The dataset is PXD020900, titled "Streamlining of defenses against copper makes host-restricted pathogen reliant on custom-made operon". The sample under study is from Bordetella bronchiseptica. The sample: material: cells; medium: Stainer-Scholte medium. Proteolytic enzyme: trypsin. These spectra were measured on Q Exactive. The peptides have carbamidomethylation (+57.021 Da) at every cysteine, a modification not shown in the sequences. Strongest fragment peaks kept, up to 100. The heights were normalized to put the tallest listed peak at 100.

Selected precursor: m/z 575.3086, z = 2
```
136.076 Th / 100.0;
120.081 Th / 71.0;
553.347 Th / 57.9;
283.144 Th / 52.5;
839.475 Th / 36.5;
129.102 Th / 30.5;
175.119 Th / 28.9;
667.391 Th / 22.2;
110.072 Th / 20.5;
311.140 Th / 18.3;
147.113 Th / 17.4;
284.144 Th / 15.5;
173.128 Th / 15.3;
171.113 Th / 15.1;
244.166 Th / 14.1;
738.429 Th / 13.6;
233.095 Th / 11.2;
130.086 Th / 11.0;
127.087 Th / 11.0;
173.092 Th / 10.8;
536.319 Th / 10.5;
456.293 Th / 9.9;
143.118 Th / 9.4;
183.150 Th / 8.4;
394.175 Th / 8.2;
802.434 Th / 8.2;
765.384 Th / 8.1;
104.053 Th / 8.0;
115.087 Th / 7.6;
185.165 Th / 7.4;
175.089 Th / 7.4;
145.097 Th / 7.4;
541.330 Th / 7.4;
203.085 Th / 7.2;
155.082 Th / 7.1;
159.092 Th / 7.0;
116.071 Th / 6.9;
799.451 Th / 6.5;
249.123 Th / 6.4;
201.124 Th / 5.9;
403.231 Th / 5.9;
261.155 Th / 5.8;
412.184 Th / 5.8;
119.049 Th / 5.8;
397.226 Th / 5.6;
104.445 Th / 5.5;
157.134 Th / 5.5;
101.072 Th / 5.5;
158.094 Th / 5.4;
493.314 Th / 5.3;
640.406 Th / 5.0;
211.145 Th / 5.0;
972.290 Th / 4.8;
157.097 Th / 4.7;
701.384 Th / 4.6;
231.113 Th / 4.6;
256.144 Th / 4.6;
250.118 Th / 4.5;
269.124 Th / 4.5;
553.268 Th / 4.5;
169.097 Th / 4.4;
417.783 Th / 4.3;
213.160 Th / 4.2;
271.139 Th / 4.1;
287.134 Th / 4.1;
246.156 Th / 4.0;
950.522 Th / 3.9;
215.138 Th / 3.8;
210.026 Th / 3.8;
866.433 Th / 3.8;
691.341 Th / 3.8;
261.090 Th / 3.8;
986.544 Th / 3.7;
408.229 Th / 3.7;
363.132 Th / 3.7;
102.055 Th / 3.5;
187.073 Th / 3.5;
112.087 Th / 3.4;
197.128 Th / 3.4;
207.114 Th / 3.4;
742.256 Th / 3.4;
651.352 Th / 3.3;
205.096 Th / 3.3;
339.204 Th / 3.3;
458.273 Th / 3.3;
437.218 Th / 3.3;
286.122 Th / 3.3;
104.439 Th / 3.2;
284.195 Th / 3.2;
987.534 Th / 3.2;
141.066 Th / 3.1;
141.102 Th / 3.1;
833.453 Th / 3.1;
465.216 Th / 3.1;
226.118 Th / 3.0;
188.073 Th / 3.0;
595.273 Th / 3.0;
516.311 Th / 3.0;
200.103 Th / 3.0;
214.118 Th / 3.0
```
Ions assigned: 175.119 = y1 +R; 246.156 = y2 +A; 456.293 = y4 +PL; 553.347 = y5 +P; 667.391 = y6 +N; 738.429 = y7 +A; 839.475 = y8 +T; 986.544 = y9 +F; 311.140 = b2 +YF; 412.184 = b3 +T; 158.094 = y1-NH3; 536.319 = y5-NH3; 394.175 = b3-H2O; 465.216 = b4-H2O; 283.144 = a2; 145.097 = int. TA-CO; 155.082 = int. TA-H2O; 173.092 = int. TA; 183.150 = int. PL-CO; 211.145 = int. PL; 231.113 = int. FT-H2O; 249.123 = int. FT; 269.124 = int. TAN-H2O; 287.134 = int. TAN; 112.087 = imm. R-NH3; 120.081 = imm. F; 136.076 = imm. Y
First choice: YFTANPPLAR - very high, 99%
Modifications: none; Error: +4.2 ppm; Intensity explained: 53%; Cleavages seen: 8 of 9; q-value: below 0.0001; Protein match: N-acetylmuramoyl-L-alanine amidase (amiC, A0ABR4RAQ4); Residues whose order the peaks leave open: P7-L8